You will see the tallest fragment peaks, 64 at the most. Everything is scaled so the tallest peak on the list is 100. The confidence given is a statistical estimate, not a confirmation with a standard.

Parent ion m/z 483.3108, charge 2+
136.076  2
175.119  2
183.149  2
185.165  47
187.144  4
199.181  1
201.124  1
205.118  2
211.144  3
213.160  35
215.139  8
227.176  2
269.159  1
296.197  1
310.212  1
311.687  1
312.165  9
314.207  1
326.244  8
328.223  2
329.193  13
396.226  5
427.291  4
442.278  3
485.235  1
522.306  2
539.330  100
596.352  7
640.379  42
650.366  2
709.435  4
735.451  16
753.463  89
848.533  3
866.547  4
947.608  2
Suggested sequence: VILTPLPGR (65%) / VILTPIPGR (35%)
Precursor neutral mass: 964.607 Da
Peak labels, assuming the first:
ion	m/z
y1	175.119
y3	329.193
y4	442.278
y5	539.330
y6	640.379
y7	753.463
y8	866.547
b2	213.160
b3	326.244
b4	427.291
y3-NH3	312.165
y5-NH3	522.306
y6-H2O^2+	311.687
y7-H2O	735.451
y8-H2O	848.533
a2	185.165
int. PL-CO	183.149
int. LT-CO	187.144
int. IL-CO	199.181
int. PL	211.144
int. LT	215.139
int. IL	227.176
int. ILT-H2O	310.212
int. ILT	328.223

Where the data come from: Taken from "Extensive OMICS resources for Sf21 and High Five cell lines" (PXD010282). Species in the dataset: Spodoptera frugiperda and Trichoplusia ni. Experimental condition: strain: High Five; material: cells; extract: tryptic peptides, high pH reversed-phase prefractionated; method: MaxQuant Andromeda peak list, HCD FTMS. Enzyme: trypsin. Charge deconvolution was applied to those fragments whose charge was readable.